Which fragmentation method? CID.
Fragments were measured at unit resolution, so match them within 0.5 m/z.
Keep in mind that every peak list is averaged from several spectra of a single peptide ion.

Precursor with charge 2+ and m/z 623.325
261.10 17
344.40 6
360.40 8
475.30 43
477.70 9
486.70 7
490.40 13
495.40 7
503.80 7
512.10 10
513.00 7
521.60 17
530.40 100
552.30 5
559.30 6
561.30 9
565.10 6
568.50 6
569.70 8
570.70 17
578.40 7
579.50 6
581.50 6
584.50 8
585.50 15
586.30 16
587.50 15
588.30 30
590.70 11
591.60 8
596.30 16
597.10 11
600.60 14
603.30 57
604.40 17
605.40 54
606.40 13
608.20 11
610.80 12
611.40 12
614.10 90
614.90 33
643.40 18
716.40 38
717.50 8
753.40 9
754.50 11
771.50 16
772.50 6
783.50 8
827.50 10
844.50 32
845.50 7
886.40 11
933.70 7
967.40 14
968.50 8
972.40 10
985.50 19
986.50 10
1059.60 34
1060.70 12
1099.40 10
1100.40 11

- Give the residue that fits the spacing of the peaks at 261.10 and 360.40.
  The two peaks differ by 99.30; this matches valine (V), residue mass 99.07.

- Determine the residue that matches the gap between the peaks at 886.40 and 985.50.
  The two peaks differ by 99.10; this matches valine (V), residue mass 99.07.

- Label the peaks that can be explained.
  y2+ +NK 261.10
y3+ +V 360.40
y4+ +D 475.30
y5+ +Q 603.30
y6+ +I 716.40
y7+ +Q 844.50
y9+ +SQ 1059.60
b6+ 643.40
b7+ +Q 771.50
b8+ +D 886.40
b9+ +V 985.50
y5-NH3+ 586.30
y7-NH3+ 827.50
b7-H2O+ 753.40
b7-NH3+ 754.50
b5+ or y9++ 530.40
p-H2O++ 614.10
y5+ iso1 604.40
y6+ iso1 717.50
b7+ iso1 772.50
y7+ iso1 845.50
b9+ iso1 986.50
y9+ iso1 1060.70

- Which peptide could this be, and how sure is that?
  * SVSQQIQDVNK	99%

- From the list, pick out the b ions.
  b6, b7, b8 and b9.